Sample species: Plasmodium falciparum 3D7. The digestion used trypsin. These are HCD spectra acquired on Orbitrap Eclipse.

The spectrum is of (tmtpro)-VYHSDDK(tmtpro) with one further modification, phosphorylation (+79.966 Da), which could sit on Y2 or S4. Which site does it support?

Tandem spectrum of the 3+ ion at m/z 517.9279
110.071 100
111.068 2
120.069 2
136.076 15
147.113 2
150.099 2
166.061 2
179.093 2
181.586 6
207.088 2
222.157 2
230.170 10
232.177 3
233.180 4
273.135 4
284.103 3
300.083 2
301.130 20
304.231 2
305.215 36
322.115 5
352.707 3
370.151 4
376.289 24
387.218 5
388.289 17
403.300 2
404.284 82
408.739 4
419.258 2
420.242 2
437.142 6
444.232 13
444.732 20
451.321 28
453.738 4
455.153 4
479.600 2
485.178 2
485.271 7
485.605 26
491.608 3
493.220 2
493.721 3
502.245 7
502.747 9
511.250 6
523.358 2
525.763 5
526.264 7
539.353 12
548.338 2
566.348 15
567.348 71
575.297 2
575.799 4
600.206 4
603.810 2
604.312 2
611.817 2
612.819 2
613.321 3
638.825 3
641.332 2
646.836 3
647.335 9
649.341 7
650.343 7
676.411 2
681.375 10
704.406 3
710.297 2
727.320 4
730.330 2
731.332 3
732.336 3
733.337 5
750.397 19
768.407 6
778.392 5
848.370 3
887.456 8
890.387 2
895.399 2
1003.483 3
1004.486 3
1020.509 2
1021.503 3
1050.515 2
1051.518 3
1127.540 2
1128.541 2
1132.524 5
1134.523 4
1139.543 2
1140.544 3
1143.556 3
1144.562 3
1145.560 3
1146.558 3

The modification must be on S4, not on Y2, to fit b3^2+ at 352.707, b2 at 567.348 and y4 at 848.370. S4 carries the modification: (tmtpro)-VYHS(ph)DDK(tmtpro).

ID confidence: 0.99
Peak identities: {"110.071": "immonium H", "404.284": "b1", "567.348": "b2", "305.215": "intact tag", "451.321": "y1", "376.289": "a1", "444.732": "b5-H3PO4^2+", "301.130": "YH internal", "750.397": "y4-H3PO4", "566.348": "y2", "136.076": "immonium Y", "444.232": "y5-H3PO4^2+", "539.353": "a2", "681.375": "y3", "887.456": "y5-H3PO4", "485.271": "precursor-H3PO4^3+", "502.245": "b6-H3PO4^2+", "387.218": "b4-H3PO4^2+", "525.763": "y6-H3PO4^2+", "273.135": "YH-CO internal", "352.707": "b3^2+", "1004.486": "b6-H3PO4 M+1", "848.370": "y4", "1003.483": "b6-H3PO4", "704.406": "b3", "493.721": "b5^2+", "1051.518": "y6-H3PO4 M+1", "676.411": "a3", "1050.515": "y6-H3PO4", "548.338": "y2-H2O", "493.220": "y5^2+"}